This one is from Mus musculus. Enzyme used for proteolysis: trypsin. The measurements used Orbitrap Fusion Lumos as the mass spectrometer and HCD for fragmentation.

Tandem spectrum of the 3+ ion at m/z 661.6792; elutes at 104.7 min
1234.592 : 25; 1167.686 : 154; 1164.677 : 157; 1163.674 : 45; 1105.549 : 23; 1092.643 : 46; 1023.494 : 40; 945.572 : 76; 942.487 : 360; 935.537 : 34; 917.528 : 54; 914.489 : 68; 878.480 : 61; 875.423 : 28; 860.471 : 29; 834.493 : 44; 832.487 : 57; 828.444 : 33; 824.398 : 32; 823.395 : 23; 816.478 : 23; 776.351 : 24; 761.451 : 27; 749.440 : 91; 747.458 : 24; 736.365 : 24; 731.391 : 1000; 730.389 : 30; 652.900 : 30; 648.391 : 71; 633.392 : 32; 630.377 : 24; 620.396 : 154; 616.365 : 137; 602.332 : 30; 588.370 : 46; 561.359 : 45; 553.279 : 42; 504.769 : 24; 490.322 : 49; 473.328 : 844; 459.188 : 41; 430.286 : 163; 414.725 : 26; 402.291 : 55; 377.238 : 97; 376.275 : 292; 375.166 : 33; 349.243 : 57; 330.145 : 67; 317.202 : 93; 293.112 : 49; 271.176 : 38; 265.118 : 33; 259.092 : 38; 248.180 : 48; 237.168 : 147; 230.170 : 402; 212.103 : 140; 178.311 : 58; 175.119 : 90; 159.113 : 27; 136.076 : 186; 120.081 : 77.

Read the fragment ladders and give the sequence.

The precursor is at m/z 661.6792, its charge is 3+, and its neutral mass is 1982.016 Da.

y ladder, read from the C-terminal end, beginning with water plus a proton (19.018):
y1 376.275: +357.257 = K(+229.16)
y2 473.328: +97.053 = P
y3 620.396: +147.068 = F
y4 749.440: +129.044 = E
y5 878.480: +129.040 = E
Subtract the last y ion from the whole peptide (MH+): 1104.54 = a stretch of undetermined residues

b-ion ladder, read starting at the N-terminus, from a single proton (1.007):
b1 317.202: +316.195 = S with the terminal +229.16
b2 430.286: +113.084 = L/I
b3 616.365: +186.079 = W
b4 731.391: +115.026 = D
b5 828.444: +97.053 = P
b6 942.487: +114.043 = N
b7 1105.549: +163.062 = Y
b8 1234.592: +129.043 = E

It matches [TMT6plex]-SIWDPNYEEFPK[TMT6plex], which is 1982.019 Da by calculation. These steps cannot tell L from I.

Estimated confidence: 99%
Explained peaks:
376.28 → y1 +K[TMT6plex]
473.33 → y2 +P
237.17 → y2^2
620.40 → y3 +F
749.44 → y4 +E
878.48 → y5 +E
317.20 → b1 +[TMT6plex]-S
430.29 → b2 +I
616.37 → b3 +W
731.39 → b4 +D
828.44 → b5 +P
942.49 → b6 +N
1105.55 → b7 +Y
1234.59 → b8 +E
860.47 → y5-H2O
402.29 → a2
588.37 → a3
914.49 → a6
212.10 → internal PN
259.09 → internal EE
265.12 → internal YE-CO
293.11 → internal YE
375.17 → internal PNY
120.08 → imm. F
136.08 → imm. Y
230.17 → tag ion